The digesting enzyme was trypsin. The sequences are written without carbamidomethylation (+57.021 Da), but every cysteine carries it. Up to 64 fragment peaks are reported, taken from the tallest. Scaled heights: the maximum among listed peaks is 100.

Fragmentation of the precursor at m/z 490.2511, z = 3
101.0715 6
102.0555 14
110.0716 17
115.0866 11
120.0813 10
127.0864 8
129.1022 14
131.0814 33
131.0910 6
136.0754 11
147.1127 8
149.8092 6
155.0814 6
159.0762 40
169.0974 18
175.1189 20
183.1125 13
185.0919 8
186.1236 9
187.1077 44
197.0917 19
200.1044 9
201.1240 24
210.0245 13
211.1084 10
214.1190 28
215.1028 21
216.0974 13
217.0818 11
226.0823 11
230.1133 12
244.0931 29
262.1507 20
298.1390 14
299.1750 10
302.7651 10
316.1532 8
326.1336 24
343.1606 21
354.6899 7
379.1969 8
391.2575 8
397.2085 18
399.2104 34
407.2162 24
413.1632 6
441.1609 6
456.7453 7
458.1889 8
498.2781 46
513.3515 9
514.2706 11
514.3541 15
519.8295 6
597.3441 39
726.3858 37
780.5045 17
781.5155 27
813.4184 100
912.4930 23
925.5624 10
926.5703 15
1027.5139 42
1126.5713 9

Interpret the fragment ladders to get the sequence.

The precursor appears at m/z 490.2511 with charge 3+; its neutral mass is 1467.731 Da.

y ladder from the C-terminus, baseline water + proton = 19.018:
y1 175.1189: +156.1011 = R
y2 262.1507: +87.0318 = S
y3 399.2104: +137.0597 = H
y4 498.2781: +99.0677 = V
y5 597.3441: +99.0660 = V
y6 726.3858: +129.0417 = E
y7 813.4184: +87.0326 = S
y8 912.4930: +99.0746 = V
y9 1027.5139: +115.0209 = D
y10 1126.5713: +99.0574 = V
Spacing between the final y ion and MH+: 342.17 = possibly R + W (order not shown)

b ladder (N-terminus first), start = proton (1.007):
b2 214.1190: +213.1117 = possibly G + R, or N + V (order not shown)
b3 343.1606: +129.0416 = E

Sequence with mass gaps: {213.1117}EVDVSEVVHSR.

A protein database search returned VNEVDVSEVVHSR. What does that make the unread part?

213.1117: VN, 213.111 by calculation
Peptide mass: 1467.732 Da (calculated).

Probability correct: 0.99
Fragment ions:
175.1189 y1
262.1507 y2
399.2104 y3
498.2781 y4
597.3441 y5
299.1750 y5++
726.3858 y6
813.4184 y7
407.2162 y7++
912.4930 y8
456.7453 y8++
1027.5139 y9
514.2706 y9++
1126.5713 y10
214.1190 b2
343.1606 b3
354.6899 y6-H2O++
197.0917 b2-NH3
326.1336 b3-NH3
186.1236 a2
169.0974 VS-H2O internal
187.1077 VS internal
215.1028 VD internal
216.0974 NE-CO internal
217.0818 SE internal
226.0823 NE-H2O internal
244.0931 NE internal
458.1889 NEVD internal
102.0555 imm. E
110.0716 imm. H